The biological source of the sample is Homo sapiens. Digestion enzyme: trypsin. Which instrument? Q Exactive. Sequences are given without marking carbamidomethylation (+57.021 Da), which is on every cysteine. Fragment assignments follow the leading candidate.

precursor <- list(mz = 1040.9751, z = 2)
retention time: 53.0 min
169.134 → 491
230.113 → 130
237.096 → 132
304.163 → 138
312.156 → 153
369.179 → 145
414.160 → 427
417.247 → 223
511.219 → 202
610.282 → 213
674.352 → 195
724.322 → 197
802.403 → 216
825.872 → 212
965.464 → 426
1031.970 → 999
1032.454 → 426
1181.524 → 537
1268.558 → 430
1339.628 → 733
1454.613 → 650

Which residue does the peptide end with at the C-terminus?
Residue: arginine (R).

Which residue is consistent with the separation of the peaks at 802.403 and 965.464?
Difference 163.061, in line with tyrosine (Y) (residue mass 163.063).

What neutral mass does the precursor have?
2079.936 Da, i.e. (m/z − 1.00728) × 2.

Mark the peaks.
304.16,y2
417.25,y3
674.35,y5
802.40,y6
965.46,y7
1181.52,y9
1268.56,y10
1339.63,y11
1454.61,y12
825.87,y14 2+
230.11,b2
414.16,b5-NH3
511.22,b6-NH3
610.28,b7-NH3
724.32,b8-H2O
1031.97,precursor-H2O 2+
1032.45,precursor-NH3 2+
312.16,PVD internal

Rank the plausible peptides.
{"QTSGGPVDASSEYQQELER": "99%"}

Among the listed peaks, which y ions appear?
y2, y3, y5, y6, y7, y9, y10, y11, y12 and y14.

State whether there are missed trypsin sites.
None were missed.

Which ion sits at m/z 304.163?
The peak at m/z 304.163 comes from y2, that is, the last 2 residues (ER), charge 1+.

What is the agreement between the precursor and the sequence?
Error in ppm: +0.5 (calculated m/z 1040.9745).